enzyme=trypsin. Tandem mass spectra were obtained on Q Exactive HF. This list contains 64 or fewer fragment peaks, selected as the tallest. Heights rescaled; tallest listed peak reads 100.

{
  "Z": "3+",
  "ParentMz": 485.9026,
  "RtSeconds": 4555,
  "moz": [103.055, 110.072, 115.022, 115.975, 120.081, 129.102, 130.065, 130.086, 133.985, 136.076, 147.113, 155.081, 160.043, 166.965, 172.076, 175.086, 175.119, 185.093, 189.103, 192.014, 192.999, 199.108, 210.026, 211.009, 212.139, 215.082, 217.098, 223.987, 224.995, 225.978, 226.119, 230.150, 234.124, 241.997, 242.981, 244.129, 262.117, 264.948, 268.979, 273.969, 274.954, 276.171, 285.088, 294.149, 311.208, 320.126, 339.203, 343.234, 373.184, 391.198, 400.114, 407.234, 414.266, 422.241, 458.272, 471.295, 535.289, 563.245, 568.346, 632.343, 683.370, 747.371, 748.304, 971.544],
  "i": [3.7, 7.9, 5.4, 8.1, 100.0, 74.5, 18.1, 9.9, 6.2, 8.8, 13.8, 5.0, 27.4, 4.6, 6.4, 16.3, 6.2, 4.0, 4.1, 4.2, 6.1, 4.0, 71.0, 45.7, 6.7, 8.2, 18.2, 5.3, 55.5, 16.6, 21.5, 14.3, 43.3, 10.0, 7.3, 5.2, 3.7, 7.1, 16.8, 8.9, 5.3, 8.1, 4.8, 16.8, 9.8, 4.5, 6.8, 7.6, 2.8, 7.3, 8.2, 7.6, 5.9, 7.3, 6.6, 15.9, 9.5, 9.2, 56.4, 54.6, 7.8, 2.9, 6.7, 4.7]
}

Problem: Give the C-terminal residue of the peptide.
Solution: K = lysine.

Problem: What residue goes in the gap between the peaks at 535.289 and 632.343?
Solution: Delta = 97.054; match: proline (P) (residue mass 97.053).

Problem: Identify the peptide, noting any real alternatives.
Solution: NFGDFKDPGALM(ox)K
Confidence: 0.99

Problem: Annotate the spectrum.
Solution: imm F 120.081; y1-H2O 129.102; y1-NH3 130.086; y1 147.113; int. PGA 226.119; y2-CH4SO 230.150; a2 234.124; b2 262.117; y2 294.149; int. FGD 320.126; int. PGAL 339.203; y3-CH4SO 343.234; int. DFK 391.198; y3 407.234; y5-CH4SO 471.295; y5 535.289; y6-CH4SO 568.346; y6 632.343; y7-CH4SO 683.370; y7 747.371

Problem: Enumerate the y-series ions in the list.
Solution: y1, y2, y3, y5, y6 and y7.

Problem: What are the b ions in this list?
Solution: b2.